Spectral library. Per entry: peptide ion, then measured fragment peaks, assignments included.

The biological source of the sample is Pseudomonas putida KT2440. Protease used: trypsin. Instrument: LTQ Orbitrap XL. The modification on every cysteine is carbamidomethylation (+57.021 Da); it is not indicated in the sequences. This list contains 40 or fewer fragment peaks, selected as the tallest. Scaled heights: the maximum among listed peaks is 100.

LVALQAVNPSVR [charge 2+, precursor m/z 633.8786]
110.071 5
136.076 5
157.133 17 AL-CO internal
175.119 20 y1
185.128 10 AL internal
185.164 75 a2
186.087 28
213.159 89 b2
284.196 100 b3
313.185 11 ALQ internal
415.735 5
426.737 11 y8-H2O++
458.270 33 y4
572.314 43 y5
647.299 9
671.379 48 y6
674.380 10
742.418 90 y7
817.408 20
818.400 28
870.477 94 y8
945.495 11
983.561 24 y9
1054.596 53 y10
Certainty: firm